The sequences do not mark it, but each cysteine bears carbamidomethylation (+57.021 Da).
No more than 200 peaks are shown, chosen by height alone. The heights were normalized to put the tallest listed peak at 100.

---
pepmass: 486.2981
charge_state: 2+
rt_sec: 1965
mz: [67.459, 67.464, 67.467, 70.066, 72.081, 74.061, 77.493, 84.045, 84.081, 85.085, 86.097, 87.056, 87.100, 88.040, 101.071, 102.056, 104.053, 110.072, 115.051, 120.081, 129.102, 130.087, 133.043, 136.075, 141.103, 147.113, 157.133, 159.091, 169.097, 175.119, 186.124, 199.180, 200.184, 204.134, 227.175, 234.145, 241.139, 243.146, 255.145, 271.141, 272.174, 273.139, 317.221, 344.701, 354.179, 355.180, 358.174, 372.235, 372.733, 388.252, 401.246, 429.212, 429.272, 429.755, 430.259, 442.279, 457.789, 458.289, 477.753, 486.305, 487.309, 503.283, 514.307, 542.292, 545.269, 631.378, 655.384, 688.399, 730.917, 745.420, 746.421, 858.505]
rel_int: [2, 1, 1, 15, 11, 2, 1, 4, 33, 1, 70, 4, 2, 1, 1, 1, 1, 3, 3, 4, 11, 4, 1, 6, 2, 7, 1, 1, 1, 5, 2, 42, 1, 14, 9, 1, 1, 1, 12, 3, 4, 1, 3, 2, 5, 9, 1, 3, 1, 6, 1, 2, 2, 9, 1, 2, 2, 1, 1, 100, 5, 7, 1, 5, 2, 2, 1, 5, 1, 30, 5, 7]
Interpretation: LIK[GG]DALGK
Confidence in the match: confident, 99%
PTMs: a diglycine remnant of ubiquitin on K3
Backbone bonds with an ion: 7 of 7
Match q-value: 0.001
Residues the ladder does not order: none
Annotation: 84.081 = imm(K-NH3); 85.085 = imm(K-NH3) iso1; 86.097 = imm(L/I); 87.100 = imm(L/I) iso1; 88.040 = imm(D); 129.102 = y1-H2O; 130.087 = y1-NH3; 147.113 = y1; 186.124 = y2-H2O; 199.180 = a2; 200.184 = a2 iso1; 204.134 = y2; 227.175 = b2; 317.221 = y3; 358.174 = int(K[GG]D); 388.252 = y4; 429.212 = int(K[GG]DA); 429.755 = y7++; 430.259 = y7++ iso1; 503.283 = y5; 542.292 = int(IK[GG]DA); 745.420 = y6; 746.421 = y6 iso1; 858.505 = y7

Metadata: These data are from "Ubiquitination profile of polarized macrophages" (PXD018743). Taxonomy: Mus musculus. Conditions of this sample: material: macrophages; treatment: lipopolysaccharide; extract: K-ε-GG ubiquitin remnant peptide enrichment. Protease: trypsin. Tandem mass spectra were obtained on Q Exactive by means of HCD fragmentation.